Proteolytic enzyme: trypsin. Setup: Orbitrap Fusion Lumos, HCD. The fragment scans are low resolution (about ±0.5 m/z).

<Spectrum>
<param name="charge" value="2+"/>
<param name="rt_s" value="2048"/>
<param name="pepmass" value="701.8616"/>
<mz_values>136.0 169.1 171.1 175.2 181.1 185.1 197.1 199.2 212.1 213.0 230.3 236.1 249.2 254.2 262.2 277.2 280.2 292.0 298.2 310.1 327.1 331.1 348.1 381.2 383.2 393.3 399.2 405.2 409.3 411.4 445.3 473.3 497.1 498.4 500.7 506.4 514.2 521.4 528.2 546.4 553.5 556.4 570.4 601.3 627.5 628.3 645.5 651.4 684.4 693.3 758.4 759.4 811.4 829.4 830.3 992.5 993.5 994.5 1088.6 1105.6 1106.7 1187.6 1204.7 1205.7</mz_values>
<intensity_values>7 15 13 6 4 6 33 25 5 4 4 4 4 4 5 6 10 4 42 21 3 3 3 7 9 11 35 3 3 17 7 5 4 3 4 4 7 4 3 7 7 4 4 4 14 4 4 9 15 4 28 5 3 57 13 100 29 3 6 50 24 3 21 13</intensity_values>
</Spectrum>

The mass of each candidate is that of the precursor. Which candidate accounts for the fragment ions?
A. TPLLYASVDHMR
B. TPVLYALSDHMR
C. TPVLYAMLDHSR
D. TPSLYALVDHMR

Which one? C, TPVLYAMLDHSR.

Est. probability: 0.99
Ion assignments: 992.5 = y8, 829.4 = y7, 1105.6 = y9, 298.2 = b3, 399.2 = y3, 993.5 = y8 M+1, 758.4 = y6, 199.2 = b2, 1106.7 = y9 M+1, 1204.7 = y10, 411.4 = b4, 627.5 = y5, 830.3 = y7 M+1, 171.1 = a2, 1205.7 = y10 M+1, 393.3 = b4-18, 280.2 = b3-18, 383.2 = a4, 651.4 = y11^2+, 136.0 = imm(Y), 514.2 = y4, 553.5 = y9^2+, 381.2 = y3-18, 546.4 = a5, 1088.6 = y9-17, 175.2 = y1, 262.2 = y2, 759.4 = y6 M+1, 628.3 = y5 M+1, 645.5 = b6, 181.1 = b2-18, 556.4 = b5-18, 1187.6 = y10-17, 811.4 = y7-18